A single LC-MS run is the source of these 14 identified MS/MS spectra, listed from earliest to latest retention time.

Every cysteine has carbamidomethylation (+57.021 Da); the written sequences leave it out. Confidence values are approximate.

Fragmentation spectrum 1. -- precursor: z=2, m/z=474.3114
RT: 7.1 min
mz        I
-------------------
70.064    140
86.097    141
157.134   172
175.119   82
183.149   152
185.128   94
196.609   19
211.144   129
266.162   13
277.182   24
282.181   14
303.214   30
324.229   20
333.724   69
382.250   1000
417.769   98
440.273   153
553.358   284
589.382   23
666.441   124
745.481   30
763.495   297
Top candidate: LAPLLHKR
Posterior probability: 0.99
Neutral mass: 946.608 Da
Annotation:
mz,ion
382.250,y6++
763.495,y6
553.358,y4
157.134,a2
440.273,y3
183.149,PL-CO internal
86.097,Imm-L/I
70.064,Imm-P
211.144,PL internal
666.441,y5
417.769,y7++
185.128,b2
175.119,y1
333.724,y5++
303.214,y2
277.182,y4++
589.382,PLLHK internal
324.229,PLL internal
282.181,b3
266.162,HK internal

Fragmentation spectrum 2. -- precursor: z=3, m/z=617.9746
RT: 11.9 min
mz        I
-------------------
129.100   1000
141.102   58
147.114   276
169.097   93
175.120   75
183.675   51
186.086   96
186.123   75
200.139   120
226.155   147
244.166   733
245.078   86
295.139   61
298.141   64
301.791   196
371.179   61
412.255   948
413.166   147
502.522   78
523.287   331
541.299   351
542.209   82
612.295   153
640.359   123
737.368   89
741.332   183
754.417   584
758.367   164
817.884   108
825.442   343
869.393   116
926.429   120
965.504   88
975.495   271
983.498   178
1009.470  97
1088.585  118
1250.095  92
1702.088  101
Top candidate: KAPAEDEQGTANVEPAPK
Posterior probability: 0.99
Neutral mass: 1850.902 Da
Annotation:
mz,ion
412.255,y4
244.166,y2
754.417,y7
541.299,y5
825.442,y8
523.287,y5-H2O
147.114,y1
741.332,b7
983.498,y10
612.295,b6
226.155,y2-H2O
413.166,PAED internal
640.359,y6
926.429,b9
200.139,b2
869.393,b8
817.884,y16-H2O++
1009.470,b10-H2O
186.086,QG internal
169.097,AP internal
737.368,y7-NH3
965.504,y10-H2O
245.078,ED internal
542.209,PAEDE internal
298.141,b6-NH3++
371.179,b7++
141.102,AP-CO internal

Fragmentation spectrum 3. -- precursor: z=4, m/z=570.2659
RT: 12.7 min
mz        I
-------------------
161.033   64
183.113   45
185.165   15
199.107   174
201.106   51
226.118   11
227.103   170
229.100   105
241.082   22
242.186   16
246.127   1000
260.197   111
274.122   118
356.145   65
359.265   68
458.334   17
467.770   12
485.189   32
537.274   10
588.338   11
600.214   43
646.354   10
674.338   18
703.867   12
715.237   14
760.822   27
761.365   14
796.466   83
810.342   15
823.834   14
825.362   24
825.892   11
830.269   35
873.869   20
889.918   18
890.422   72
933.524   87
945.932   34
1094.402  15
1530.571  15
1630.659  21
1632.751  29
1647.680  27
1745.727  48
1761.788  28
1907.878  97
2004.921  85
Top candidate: CLPEEEDDDNKHSNHVVIK
Posterior probability: 0.99
Neutral mass: 2277.034 Da
Annotation:
mz,ion
246.127,a2
199.107,PE-CO internal
227.103,PE internal
274.122,b2
260.197,y2
1907.878,y16
933.524,y8
2004.921,y17
796.466,y7
359.265,y3
356.145,PEE internal
600.214,PEEED internal
945.932,y16-NH3++
485.189,PEEE internal
1632.751,y14-NH3
1761.788,y15-NH3
889.918,y15++
458.334,y4
242.186,y2-H2O
715.237,PEEEDD internal
588.338,y10++

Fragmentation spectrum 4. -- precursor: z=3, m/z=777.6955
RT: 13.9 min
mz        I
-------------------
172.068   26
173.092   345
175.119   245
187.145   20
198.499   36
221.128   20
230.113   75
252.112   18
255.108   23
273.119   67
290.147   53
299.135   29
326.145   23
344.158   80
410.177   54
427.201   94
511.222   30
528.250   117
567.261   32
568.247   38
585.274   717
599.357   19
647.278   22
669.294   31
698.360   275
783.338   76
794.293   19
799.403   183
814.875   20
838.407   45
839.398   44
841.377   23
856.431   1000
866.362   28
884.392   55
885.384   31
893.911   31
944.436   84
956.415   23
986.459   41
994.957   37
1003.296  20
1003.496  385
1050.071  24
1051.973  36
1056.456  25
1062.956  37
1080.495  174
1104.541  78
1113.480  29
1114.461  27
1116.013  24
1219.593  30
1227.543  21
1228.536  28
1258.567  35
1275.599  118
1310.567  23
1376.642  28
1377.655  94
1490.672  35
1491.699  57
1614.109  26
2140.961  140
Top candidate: TAGNTTGTHNTGNTFGTIGTHDR
Posterior probability: 0.99
Neutral mass: 2330.065 Da
Annotation:
mz,ion
856.431,y8
585.274,y5
1003.496,y9
173.092,b2
698.360,y6
175.119,y1
799.403,y7
2140.961,y21-H2O
1275.599,y12
528.250,y4
427.201,y3
944.436,b20-NH3++
344.158,b4
1104.541,y10
230.113,b3
273.119,y2-NH3
410.177,y3-NH3
290.147,y2
838.407,y8-H2O
839.398,y8-NH3
986.459,y9-NH3
568.247,y5-NH3
1490.672,y14
1258.567,y12-NH3
567.261,y5-H2O
893.911,b19-NH3++
511.222,y4-NH3
1113.480,b12
1376.642,y13
1228.536,b13 isotope
1056.456,b11
326.145,b4-H2O
841.377,b9
1310.567,b14-H2O
1227.543,b13

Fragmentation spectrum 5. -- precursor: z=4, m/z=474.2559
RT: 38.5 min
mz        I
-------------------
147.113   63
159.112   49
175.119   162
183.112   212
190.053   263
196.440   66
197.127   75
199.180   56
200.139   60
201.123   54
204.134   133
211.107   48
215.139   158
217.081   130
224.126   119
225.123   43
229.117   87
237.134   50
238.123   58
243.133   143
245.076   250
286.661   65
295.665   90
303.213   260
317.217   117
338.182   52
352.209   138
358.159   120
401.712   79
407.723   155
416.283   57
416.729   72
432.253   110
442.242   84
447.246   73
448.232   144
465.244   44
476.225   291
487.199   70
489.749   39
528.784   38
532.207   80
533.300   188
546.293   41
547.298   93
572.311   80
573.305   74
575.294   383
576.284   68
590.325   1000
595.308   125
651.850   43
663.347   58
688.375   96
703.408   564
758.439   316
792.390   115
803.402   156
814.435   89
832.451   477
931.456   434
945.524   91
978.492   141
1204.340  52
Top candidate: QVQHVIDEIELGTEKR
Posterior probability: 0.99
Neutral mass: 1892.994 Da
Annotation:
mz,ion
590.325,y5
703.408,y6
832.451,y7
931.456,b8-H2O
575.294,b5-NH3
476.225,b4-NH3
303.213,y2
245.076,DE internal
533.300,y4
175.119,y1
215.139,EI-CO internal
803.402,b7-NH3
407.723,y7-H2O++
243.133,EI internal
352.209,y6++
217.081,DE-CO internal
595.308,y10++
358.159,IDE internal
432.253,y3
688.375,b6-NH3
945.524,y8
295.665,y5++
814.435,y7-H2O
229.117,ID internal
442.242,y15++++
572.311,y5-H2O
401.712,b7-H2O++
573.305,y5-NH3
416.729,y7++
487.199,DEIE internal
286.661,y5-H2O++
200.139,a2
238.123,b4-H2O++
201.123,ID-CO internal
338.182,b3-H2O
237.134,HV internal
211.107,b2-NH3
465.244,HVID internal
651.850,y11++
225.123,EI-H2O internal
528.784,y9-H2O++

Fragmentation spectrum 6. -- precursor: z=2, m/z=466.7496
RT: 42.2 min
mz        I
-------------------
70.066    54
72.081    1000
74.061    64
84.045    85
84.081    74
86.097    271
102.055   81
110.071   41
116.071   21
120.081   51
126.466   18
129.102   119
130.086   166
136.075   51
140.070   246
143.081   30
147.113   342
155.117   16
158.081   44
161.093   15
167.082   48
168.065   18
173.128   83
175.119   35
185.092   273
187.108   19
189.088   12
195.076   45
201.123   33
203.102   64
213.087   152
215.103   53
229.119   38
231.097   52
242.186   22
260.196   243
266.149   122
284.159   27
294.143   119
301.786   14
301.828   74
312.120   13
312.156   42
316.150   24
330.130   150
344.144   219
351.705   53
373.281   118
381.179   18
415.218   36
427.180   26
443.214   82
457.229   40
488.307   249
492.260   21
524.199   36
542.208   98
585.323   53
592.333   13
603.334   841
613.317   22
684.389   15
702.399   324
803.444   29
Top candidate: ETVDDLLK
Posterior probability: 0.99
Neutral mass: 931.485 Da
Annotation:
mz,ion
72.081,Imm-V
603.334,y5
147.113,y1
702.399,y6
86.097,Imm-L/I
488.307,y4
260.196,y2
344.144,DDL internal
130.086,y1-NH3
213.087,b2-H2O
330.130,VDD internal
129.102,y1-H2O
373.281,y3
542.208,b5-H2O
84.045,Imm-E-H2O
173.128,TV-CO internal
443.214,VDDL internal
102.055,a1
84.081,Imm-K-NH3
203.102,a2
74.061,Imm-T
215.103,VD internal
351.705,y6++
585.323,y5-H2O
231.097,b2
312.156,b3-H2O
457.229,DDLL internal
229.119,DL internal
201.123,TV internal
803.444,y7
427.180,b4-H2O
316.150,TVD internal
242.186,y2-H2O
187.108,VD-CO internal
684.389,y6-H2O

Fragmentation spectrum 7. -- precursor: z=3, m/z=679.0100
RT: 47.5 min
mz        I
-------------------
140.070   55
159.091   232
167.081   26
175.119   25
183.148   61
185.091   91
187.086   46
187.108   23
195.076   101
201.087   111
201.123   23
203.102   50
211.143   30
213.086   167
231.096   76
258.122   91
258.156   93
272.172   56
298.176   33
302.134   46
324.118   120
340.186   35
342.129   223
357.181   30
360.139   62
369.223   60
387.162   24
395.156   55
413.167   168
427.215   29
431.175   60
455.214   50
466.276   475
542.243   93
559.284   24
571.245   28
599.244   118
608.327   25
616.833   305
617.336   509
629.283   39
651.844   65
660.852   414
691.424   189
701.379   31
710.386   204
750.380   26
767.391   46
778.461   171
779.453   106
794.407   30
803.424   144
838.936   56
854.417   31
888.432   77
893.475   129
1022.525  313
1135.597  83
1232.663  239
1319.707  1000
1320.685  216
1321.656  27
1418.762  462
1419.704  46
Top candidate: ETEAWVSPIEDSPKPPPR
Posterior probability: 0.99
Neutral mass: 2034.008 Da
Annotation:
mz,ion
1319.707,y12
466.276,y4
1418.762,y13
1022.525,y9
616.833,y11++
1232.663,y11
159.091,Imm-W
342.129,b3-H2O
691.424,y6
778.461,y7
413.167,b4-H2O
213.086,b2-H2O
893.475,y8
599.244,b5-H2O
201.087,EA internal
542.243,PIEDS internal
185.091,SP internal
258.122,AW internal
1135.597,y10
231.096,b2
651.844,y12-NH3++
360.139,b3
183.148,PI-CO internal
369.223,y3
431.175,b4
272.172,y2
455.214,PIED internal
203.102,a2
302.134,TEA internal
340.186,PIE internal
298.176,SPI internal
701.379,y13-NH3++
211.143,PI internal
794.407,y14-NH3++
427.215,SPIE internal
167.081,SP-H2O internal
175.119,y1
608.327,y11-NH3++
187.108,VS internal

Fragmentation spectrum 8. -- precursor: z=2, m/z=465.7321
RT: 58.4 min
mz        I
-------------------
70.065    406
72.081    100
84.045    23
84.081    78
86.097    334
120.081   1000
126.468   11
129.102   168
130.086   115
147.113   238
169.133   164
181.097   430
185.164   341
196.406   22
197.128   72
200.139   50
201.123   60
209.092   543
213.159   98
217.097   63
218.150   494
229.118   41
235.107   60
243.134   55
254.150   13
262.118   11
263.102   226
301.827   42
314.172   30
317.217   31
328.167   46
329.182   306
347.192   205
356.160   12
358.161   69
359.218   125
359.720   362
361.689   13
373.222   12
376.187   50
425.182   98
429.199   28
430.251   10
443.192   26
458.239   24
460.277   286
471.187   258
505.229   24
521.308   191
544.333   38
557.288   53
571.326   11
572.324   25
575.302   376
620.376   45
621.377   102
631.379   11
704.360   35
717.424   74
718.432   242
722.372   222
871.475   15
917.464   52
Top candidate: (-17.03)-QPFDLEAK
Posterior probability: 0.99
Neutral mass: 929.450 Da
Annotation:
mz,ion
120.081,Imm-F
209.092,b2
218.150,y2
181.097,a2
70.065,Imm-P
575.302,y5
86.097,Imm-L/I
329.182,y3-H2O
460.277,y4
471.187,b4
147.113,y1
263.102,FD internal
722.372,y6
347.192,y3
129.102,y1-H2O
130.086,y1-NH3
84.081,Imm-K-NH3
358.161,DLE internal
235.107,FD-CO internal
201.123,y2-NH3
243.134,LE internal
557.288,y5-H2O
376.187,FDL internal
200.139,y2-H2O
328.167,a3
229.118,DL internal
704.360,y6-H2O
314.172,LEA internal
429.199,DLEA internal
443.192,a4
505.229,FDLE internal
84.045,a1
361.689,y6++
356.160,b3
Probably mixed in: LVPVGFGIK/2 at m/z 465.29, with b2 213.159, y3 317.217, y5 521.308, y6 620.376, y7 717.424

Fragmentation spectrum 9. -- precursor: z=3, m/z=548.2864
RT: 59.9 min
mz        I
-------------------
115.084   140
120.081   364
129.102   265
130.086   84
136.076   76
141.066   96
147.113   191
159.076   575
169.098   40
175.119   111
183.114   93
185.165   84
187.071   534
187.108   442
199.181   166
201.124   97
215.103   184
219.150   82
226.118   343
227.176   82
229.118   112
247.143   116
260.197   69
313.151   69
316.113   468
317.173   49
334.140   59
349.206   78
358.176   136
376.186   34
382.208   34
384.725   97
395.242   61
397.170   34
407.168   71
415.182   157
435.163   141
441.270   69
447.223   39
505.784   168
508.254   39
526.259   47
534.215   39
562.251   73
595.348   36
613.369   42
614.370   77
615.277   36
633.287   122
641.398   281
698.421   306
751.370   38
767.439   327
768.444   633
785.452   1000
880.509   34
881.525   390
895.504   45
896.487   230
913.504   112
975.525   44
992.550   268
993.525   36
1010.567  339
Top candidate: DAEVFAPQSGPNGLIK
Posterior probability: 0.99
Neutral mass: 1641.837 Da
Annotation:
mz,ion
785.452,y8
159.076,a2
187.071,b2
316.113,b3
120.081,Imm-F
226.118,PQ internal
1010.567,y10
767.439,y8-H2O
698.421,y7
641.398,y6
992.550,y10-H2O
129.102,y1-H2O
896.487,y9-NH3
147.113,y1
505.784,y10++
199.181,LI-CO internal
415.182,b4
358.176,EVF-H2O internal
633.287,b6
247.143,VF internal
913.504,y9
229.118,EV internal
201.124,EV-CO internal
130.086,y1-NH3
219.150,VF-CO internal
227.176,LI internal
562.251,b5
313.151,PQS internal
260.197,y2
895.504,y9-H2O
169.098,AP internal
447.223,AEVF internal
615.277,b6-H2O
382.208,PNGL internal
397.170,b4-H2O
376.186,EVF internal

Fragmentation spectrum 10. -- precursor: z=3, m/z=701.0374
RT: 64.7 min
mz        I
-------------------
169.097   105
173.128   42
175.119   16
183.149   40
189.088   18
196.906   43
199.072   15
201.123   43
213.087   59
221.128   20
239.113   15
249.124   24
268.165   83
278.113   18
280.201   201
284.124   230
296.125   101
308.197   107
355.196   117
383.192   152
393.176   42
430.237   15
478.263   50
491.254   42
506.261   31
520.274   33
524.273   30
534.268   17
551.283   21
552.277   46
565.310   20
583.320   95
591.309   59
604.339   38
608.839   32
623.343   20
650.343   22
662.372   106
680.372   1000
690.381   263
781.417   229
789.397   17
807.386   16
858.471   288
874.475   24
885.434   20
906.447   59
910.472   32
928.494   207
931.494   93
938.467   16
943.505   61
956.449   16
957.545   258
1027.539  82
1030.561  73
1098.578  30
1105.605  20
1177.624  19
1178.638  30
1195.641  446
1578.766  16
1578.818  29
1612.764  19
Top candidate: ESPPIPDAVPAVFTPPTHTK
Posterior probability: 0.90
Neutral mass: 2100.090 Da
Annotation:
mz,ion
680.372,y6
1195.641,y11
284.124,PDA internal
781.417,y7
928.494,y8
383.192,PDAV internal
308.197,PPI internal
662.372,y6-H2O
169.097,PA internal
296.125,b3-H2O
583.320,y5
268.165,AVP internal
1027.539,y9
906.447,b9
213.087,PD internal
591.309,PPIPDA internal
393.176,b4-H2O
520.274,PPIPD internal
910.472,y8-H2O
506.261,b5-H2O
1098.578,y10
524.273,b5
1178.638,y11-NH3
249.124,FT internal
551.283,PDAVPA internal
565.310,y5-H2O
221.128,FT-CO internal
1177.624,y11-H2O
189.088,a2
534.268,PPTHT internal
807.386,b8
199.072,b2-H2O
239.113,TH internal

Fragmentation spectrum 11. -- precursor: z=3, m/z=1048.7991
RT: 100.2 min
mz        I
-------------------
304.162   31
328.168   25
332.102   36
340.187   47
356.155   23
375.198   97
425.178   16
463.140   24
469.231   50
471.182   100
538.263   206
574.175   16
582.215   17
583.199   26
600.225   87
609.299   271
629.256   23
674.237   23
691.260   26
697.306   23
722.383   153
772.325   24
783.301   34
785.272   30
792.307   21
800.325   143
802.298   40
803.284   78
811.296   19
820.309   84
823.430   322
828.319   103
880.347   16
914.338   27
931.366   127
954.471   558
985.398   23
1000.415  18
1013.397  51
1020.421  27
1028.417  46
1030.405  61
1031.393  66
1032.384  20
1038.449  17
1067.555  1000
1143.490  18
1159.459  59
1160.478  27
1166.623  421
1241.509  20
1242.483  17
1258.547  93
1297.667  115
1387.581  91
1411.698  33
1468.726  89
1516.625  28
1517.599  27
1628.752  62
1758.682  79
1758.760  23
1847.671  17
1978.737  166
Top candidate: GYPSGNDEPMPLEECGNMVIMTLAYAER
Posterior probability: 0.99
Neutral mass: 3143.375 Da
Annotation:
mz,ion
1067.555,y9
954.471,y8
1166.623,y10
823.430,y7
609.299,y5
538.263,y4
722.383,y6
1297.667,y11
471.182,PSGND internal
375.198,y3
1258.547,b12
1387.581,b13
1468.726,y13
600.225,PSGNDE internal
820.309,b8
803.284,b8-NH3
1628.752,y14
469.231,PLEE internal
340.187,PLE internal
802.298,b8-H2O
332.102,CGN internal
1411.698,y12
304.162,y2
1516.625,b14
463.140,CGNM internal
356.155,PSGN internal
674.237,b7-NH3
629.256,PLEEC internal
1241.509,b12-NH3

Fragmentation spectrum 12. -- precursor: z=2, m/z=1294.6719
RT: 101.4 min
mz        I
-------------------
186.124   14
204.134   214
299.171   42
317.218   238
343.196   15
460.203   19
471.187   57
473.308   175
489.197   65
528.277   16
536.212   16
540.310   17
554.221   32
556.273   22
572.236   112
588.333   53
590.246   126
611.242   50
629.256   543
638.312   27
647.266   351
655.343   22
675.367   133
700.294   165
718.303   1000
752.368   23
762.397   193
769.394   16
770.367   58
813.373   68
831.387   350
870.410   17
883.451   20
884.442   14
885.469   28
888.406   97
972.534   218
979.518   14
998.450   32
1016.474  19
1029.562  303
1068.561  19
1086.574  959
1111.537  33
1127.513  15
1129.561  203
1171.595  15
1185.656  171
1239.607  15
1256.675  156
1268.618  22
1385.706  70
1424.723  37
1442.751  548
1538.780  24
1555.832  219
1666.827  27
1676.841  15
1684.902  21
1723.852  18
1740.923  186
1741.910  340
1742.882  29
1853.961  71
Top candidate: QFTETGAIGQIGEAVGGPLSSDGVIGK
Posterior probability: 0.90
Neutral mass: 2587.329 Da
Annotation:
mz,ion
718.303,b7-NH3
1086.574,y12
1442.751,y16
647.266,b6-NH3
831.387,b8-NH3
1029.562,y11
317.218,y3
1555.832,y17
972.534,y10
204.134,y2
1129.561,b11-NH3
762.397,y8
1740.923,y19
473.308,y5
1185.656,y13
1256.675,y14
675.367,y7
590.246,b5-NH3
888.406,b9-NH3
1385.706,y15
489.197,b4-NH3
588.333,y6
299.171,IGQ internal
1424.723,y16-H2O
1538.780,y17-NH3
1016.474,b10-NH3
1068.561,y12-H2O
343.196,TGAI internal
186.124,y2-H2O

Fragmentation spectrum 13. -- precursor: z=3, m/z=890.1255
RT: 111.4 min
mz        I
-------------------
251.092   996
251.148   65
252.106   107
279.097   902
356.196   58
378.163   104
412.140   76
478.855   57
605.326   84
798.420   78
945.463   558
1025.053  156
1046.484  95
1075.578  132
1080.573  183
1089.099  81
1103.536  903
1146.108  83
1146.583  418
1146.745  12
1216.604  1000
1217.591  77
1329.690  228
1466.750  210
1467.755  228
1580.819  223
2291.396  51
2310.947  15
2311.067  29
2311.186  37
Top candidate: DYVDQLNQILHILGTPNEETLSR
Posterior probability: 0.90
Neutral mass: 2667.355 Da
Annotation:
mz,ion
1216.604,y11
1103.536,y10
279.097,b2
945.463,y8
1467.755,y13 isotope
1329.690,y12
1466.750,y13
378.163,b3
605.326,y5
1146.108,y20++
251.148,LH internal

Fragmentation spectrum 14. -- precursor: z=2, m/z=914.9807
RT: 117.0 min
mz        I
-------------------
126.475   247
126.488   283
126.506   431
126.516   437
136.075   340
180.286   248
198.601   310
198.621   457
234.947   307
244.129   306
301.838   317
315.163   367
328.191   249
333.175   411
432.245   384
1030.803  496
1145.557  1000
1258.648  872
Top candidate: GSVVEVLNELEDIVEGK
Posterior probability: 0.90
Neutral mass: 1827.947 Da
Annotation:
mz,ion
1145.557,y10
1258.648,y11
333.175,y3
432.245,y4
315.163,y3-H2O
244.129,b3

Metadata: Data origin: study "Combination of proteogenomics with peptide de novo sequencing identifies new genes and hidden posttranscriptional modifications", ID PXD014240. Sample origin: Sordaria macrospora. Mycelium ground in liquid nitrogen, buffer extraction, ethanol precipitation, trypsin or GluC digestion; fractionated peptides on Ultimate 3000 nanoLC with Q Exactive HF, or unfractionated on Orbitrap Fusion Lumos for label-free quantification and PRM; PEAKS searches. Sample conditions: strain: R19027 (wild type); genotype: wild type; genome: PRJNA391581; material: mycelium; time: 7 days; medium: BMM liquid medium; method: trypsin digestion, pH 8. The digest was prepared with trypsin.